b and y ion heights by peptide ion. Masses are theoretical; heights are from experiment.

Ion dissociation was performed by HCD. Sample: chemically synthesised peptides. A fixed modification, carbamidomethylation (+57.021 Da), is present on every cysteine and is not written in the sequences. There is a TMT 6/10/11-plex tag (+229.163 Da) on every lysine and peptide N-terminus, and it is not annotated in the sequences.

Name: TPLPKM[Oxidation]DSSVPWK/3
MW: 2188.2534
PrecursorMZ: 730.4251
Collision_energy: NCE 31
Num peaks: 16
330.208 11 y3++
331.218 61 b1
376.276 17 y1
498.336 6 b5++
541.355 17 b3
562.355 6 y2
629.367 33 b7++
659.408 100 y3
716.400 22 b9++
758.476 6 y4
765.934 33 b10++
824.960 22 y10++
845.508 6 y5
930.029 44 y12++
932.540 39 y6
1047.567 6 y7

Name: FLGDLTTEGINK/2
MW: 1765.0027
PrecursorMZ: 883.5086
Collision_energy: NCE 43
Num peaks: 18
376.276 38 y1
377.239 100 b1
490.323 60 b2
547.344 13 b3
603.403 6 y3
660.424 21 y4
662.371 87 b4
775.455 14 b5
789.467 6 y5
876.503 10 b6
890.514 6 y6
977.551 3 b7
991.562 4 y7
1104.646 3 y8
1106.593 3 b8
1163.615 6 b9
1276.699 3 b10
1390.742 1 b11

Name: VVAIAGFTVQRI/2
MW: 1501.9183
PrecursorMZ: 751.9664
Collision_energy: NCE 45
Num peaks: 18
132.102 2 y1
288.203 7 y2
329.239 100 b1
416.262 5 y3
428.307 58 b2
499.344 67 b3
515.330 3 y4
612.428 31 b4
616.378 2 y5
683.465 16 b5
740.487 27 b6
820.468 3 y7
887.555 5 b7
891.505 8 y8
988.603 2 b8
1004.589 2 y9
1075.626 4 y10
1174.694 4 y11

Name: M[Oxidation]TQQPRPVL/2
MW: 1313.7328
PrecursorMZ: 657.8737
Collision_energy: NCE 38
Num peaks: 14
132.102 2 y1
231.170 9 y2
328.223 50 y3
377.206 18 b1
478.253 5 b2
484.324 2 y4
494.266 26 b6++
581.377 43 y5
592.326 10 b8++
606.312 13 b3
709.436 11 y6
734.370 28 b4
837.494 100 y7
938.542 41 y8